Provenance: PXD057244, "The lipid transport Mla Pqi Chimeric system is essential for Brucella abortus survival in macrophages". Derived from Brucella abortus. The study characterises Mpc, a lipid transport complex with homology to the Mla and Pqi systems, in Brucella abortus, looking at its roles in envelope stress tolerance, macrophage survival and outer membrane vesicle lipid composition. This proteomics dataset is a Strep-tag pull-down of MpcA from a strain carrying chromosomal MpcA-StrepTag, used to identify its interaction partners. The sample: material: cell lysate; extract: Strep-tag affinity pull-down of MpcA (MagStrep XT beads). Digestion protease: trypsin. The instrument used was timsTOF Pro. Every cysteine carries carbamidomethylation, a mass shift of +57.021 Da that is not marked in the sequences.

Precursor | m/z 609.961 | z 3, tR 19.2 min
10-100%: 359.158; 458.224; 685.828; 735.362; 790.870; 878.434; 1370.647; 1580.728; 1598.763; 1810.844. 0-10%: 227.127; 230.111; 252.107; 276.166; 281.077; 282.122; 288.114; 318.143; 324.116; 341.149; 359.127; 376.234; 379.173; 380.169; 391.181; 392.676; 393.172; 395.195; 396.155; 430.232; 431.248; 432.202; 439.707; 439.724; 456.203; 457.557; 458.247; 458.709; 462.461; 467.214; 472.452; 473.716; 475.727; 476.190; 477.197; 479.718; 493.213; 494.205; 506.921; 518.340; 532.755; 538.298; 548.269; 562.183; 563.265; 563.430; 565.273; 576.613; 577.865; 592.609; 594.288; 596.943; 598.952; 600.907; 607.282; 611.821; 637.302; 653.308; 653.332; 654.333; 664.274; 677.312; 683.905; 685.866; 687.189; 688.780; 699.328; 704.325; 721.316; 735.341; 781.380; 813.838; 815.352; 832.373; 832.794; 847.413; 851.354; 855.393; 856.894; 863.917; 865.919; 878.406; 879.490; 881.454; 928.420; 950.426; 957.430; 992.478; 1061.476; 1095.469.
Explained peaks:
276.166	y_2
538.298	y_4
653.332	y_5
781.380	y_6
878.434	y_7
439.724	y_7²⁺
992.478	y_8
565.273	y_9²⁺
637.302	y_11²⁺
1370.647	y_12
685.828	y_12²⁺
735.362	y_13²⁺
1598.763	y_14
863.917	y_15²⁺
230.111	b_2
359.158	b_3
458.224	b_4
699.328	b_7
950.426	b_9
475.727	b_9²⁺
677.312	y_12-NH3²⁺
1580.728	y_14-H2O
790.870	y_14-H2O²⁺
855.393	y_15-NH3²⁺
341.149	b_3-H2O
467.214	b_9-NH3²⁺
430.232	a_4
282.122	int SGH
379.173	int PSGH
493.213	int PSGHN
704.325	int PQDYVT
Potential peptides:
- TQEVPSGHNPQDYVTR	almost certain, 99%
PTMs: none; Formula: C77H118N24O28; Matched intensity: 63%; Cleavages seen: 12 of 15; Organism: Brucella abortus; Residues the ladder does not order: S6-G7, Y13-V14, T15-R16